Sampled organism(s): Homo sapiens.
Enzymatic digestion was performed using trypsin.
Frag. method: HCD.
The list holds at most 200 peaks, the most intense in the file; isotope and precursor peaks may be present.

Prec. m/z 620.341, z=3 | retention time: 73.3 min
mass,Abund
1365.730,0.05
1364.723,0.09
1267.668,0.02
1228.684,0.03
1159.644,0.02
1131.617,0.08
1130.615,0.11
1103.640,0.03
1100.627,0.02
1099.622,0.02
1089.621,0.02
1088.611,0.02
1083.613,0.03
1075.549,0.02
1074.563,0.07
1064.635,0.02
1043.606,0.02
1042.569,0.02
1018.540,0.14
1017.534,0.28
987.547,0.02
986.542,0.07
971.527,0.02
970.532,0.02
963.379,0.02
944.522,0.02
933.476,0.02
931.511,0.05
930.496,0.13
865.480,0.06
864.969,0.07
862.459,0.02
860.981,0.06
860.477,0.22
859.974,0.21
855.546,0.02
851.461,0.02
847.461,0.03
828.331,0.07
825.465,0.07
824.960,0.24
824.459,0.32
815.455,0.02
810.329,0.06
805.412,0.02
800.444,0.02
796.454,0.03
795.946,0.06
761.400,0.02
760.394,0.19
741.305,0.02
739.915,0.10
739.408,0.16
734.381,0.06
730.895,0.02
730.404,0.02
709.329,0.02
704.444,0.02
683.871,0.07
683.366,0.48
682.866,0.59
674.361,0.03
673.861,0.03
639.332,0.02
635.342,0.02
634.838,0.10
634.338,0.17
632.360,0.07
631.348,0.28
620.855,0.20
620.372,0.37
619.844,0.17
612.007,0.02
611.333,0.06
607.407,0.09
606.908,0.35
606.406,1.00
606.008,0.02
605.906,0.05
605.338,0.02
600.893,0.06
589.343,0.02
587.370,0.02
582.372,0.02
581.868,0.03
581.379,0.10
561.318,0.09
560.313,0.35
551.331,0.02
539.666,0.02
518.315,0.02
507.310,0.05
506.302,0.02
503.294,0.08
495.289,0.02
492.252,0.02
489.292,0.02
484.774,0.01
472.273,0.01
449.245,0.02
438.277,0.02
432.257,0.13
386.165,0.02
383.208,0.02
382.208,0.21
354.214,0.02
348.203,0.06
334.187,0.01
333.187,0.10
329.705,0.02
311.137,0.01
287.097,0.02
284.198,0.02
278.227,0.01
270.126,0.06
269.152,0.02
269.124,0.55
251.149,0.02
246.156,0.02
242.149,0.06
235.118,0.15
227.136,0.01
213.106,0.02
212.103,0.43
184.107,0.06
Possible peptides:
1. [Carbamyl]-PAGLLPHLSGLEAGAVSAR	0.99
Modified residues: carbamylation on the N-terminus | Formula: C81H135N25O25 | Calculated mass: 1858.0061 Da | Intensity explained: 65% | Species: Homo sapiens | Neutral mass: 1858.001 Da
Fragment ions: 246.156 y2 | 333.187 y3 | 432.257 y4 | 503.294 y5 | 560.313 y6 | 631.348 y7 | 760.394 y8 | 930.496 y10 | 1017.534 y11 | 1130.615 y12 | 1267.668 y13 | 634.338 y13++ | 1364.723 y14 | 682.866 y14++ | 739.408 y15++ | 795.946 y16++ | 824.459 y17++ | 859.974 y18++ | 212.103 b2 | 269.124 b3 | 382.208 b4 | 495.289 b5 | 986.542 b10 | 1099.622 b11 | 673.861 y14-H2O++ | 674.361 y14-NH3++ | 730.404 y15-H2O++ | 730.895 y15-NH3++ | 815.455 y17-H2O++ | 851.461 y18-NH3++ | 484.774 b10-H2O++ | 184.107 a2 | 354.214 a4 | 235.118 PH internal | 242.149 AGL internal | 251.149 HL internal | 284.198 GLL internal | 348.203 LPH internal | 492.252 PHLSG internal | 605.338 PHLSGL internal | 213.106 b2 13C | 270.126 b3 13C | 334.187 y3 13C | 383.208 b4 13C | 561.318 y6 13C | 634.838 y13++ 13C | 635.342 y13++ 13C2 | 683.366 y14++ 13C | 683.871 y14++ 13C2 | 739.915 y15++ 13C | 761.400 y8 13C | 796.454 y16++ 13C | 824.960 y17++ 13C | 825.465 y17++ 13C2 | 860.477 y18++ 13C | 860.981 y18++ 13C2 | 987.547 b10 13C | 1018.540 y11 13C | 1100.627 b11 13C | 1131.617 y12 13C | 1365.730 y14 13C